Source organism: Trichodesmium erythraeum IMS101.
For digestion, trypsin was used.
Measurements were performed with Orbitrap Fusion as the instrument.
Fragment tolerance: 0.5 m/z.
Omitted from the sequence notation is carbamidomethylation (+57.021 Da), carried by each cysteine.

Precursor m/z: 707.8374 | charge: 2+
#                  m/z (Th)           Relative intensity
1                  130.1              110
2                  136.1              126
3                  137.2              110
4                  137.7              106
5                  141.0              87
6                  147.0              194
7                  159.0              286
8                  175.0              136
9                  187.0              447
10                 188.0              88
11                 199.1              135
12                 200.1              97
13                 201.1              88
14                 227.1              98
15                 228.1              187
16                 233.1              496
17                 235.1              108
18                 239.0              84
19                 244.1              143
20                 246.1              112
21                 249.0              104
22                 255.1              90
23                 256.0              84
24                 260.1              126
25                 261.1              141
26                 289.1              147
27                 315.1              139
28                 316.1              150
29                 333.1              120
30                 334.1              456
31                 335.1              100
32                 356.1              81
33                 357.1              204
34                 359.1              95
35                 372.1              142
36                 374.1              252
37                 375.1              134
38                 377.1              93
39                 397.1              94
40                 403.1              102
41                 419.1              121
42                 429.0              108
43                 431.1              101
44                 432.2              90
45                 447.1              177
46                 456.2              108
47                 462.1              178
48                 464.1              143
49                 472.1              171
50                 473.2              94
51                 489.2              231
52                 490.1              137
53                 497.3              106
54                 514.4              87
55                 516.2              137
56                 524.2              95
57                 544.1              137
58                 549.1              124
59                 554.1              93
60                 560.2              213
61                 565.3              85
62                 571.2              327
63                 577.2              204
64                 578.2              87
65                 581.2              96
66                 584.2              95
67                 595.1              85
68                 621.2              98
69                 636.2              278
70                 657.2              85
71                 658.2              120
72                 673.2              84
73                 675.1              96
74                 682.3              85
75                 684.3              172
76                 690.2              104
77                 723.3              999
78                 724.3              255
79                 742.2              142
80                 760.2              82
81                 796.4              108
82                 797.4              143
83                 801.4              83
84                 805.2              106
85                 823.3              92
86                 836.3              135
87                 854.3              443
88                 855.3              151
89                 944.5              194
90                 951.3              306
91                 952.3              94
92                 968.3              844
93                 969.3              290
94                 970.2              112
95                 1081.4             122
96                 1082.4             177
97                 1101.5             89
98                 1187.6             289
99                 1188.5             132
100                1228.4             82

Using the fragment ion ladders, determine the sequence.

The precursor ion at m/z 707.8374 carries charge 2+, so its neutral mass is 1413.660 Da.

Reading the y ions from the C-terminus, with water plus a proton (19.018) as the start:
y1 147.0: +128.0 = K/Q
y2 260.1: +113.1 = L/I
y3 374.1: +114.0 = N
y4 489.2: +115.1 = D
y5 636.2: +147.0 = F
y6 723.3: +87.1 = S
y7 854.3: +131.0 = M
y8 968.3: +114.0 = N
y9 1081.4: +113.1 = L/I
y10 1228.4: +147.0 = F
MH+ - last y ion: 186.3 = maybe W, or A + D, or E + G, or S + V; order not shown

b series (read from the N-terminus; start 1.007, a proton):
b(n) 187.0: +186.0 = maybe W, or A + D, or E + G, or S + V; order not shown
b(n) 334.1: +147.1 = F
b(n) 447.1: +113.0 = L/I

Sequence with mass gaps: {186.0}FLNMSFDNL(K/Q). Read L as L or I.

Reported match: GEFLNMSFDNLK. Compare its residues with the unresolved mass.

GE accounts for the 186.0 gap (calc. 186.064).
Total: 1413.660 Da calculated, 1413.660 Da from the precursor.

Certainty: 99%
Fragment assignments: {"y1": 147.0, "a2": 159.0, "b2": 187.0, "y2": 260.1, "b3-H2O": 316.1, "b3": 334.1, "y3-H2O": 356.1, "y3-NH3": 357.1, "y3": 374.1, "a4": 419.1, "b4": 447.1, "y4": 489.2, "b5-NH3": 544.1, "y5": 636.2, "b6-NH3": 675.1, "y6": 723.3, "y6 iso1": 724.3, "y7-H2O": 836.3, "y7": 854.3, "y7 iso1": 855.3, "y8-NH3": 951.3, "y8-NH3 iso1": 952.3, "y8": 968.3, "y8 iso1": 969.3, "y9": 1081.4, "y10": 1228.4}